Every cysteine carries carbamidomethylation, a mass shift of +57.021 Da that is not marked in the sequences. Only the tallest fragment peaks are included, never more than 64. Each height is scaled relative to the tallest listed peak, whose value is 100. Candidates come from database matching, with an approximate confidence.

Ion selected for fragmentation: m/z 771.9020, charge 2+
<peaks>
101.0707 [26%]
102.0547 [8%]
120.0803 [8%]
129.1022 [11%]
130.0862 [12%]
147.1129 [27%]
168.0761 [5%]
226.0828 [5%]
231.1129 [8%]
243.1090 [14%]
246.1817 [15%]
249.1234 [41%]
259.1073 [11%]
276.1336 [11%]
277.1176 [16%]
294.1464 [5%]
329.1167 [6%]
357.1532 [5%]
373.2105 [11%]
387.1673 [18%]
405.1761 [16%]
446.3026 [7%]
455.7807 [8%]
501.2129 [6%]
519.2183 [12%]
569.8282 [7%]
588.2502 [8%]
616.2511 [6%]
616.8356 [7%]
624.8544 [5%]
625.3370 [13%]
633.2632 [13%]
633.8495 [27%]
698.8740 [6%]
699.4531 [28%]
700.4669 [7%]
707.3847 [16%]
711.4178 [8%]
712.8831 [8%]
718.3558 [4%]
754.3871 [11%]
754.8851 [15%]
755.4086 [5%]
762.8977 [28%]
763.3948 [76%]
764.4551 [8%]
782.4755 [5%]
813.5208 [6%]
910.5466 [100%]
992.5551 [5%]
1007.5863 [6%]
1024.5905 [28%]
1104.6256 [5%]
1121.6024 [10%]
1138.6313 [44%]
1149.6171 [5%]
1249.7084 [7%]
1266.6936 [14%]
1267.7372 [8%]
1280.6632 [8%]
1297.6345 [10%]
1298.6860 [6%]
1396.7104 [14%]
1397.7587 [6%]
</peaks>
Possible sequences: {"EFQNNPNPRSLVK": "confident"}
Modified residues: none
Molecular formula: C67H107N21O21
Monoisotopic mass: 1541.7950 Da
Error: -3.6 ppm
Source protein: Integrin alpha-M (ITGAM, P11215)
Residues: 204-216
Peak labels:
101.07 → immonium Q
102.05 → a1
120.08 → immonium F
129.10 → y1-H2O
130.09 → y1-NH3
147.11 → y1
243.11 → int(QN)
246.18 → y2
249.12 → a2
259.11 → b2-H2O
276.13 → int(FQ)
277.12 → b2
357.15 → int(QNN)
387.17 → b3-H2O
405.18 → b3
446.30 → y4
455.78 → y8²⁺
501.21 → b4-H2O
519.22 → b4
569.83 → y10²⁺
625.34 → y11-NH3²⁺
633.26 → b5
633.85 → y11²⁺
698.87 → y12-NH3²⁺
699.45 → y6
707.38 → y12²⁺
762.90 → prec-H2O²⁺
763.39 → prec-NH3²⁺
910.55 → y8
1024.59 → y9
1121.60 → y10-NH3
1138.63 → y10
1266.69 → y11
1297.63 → b11
1396.71 → b12

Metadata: The analysed material came from Homo sapiens. Digestion of the proteins employed trypsin. These are HCD spectra.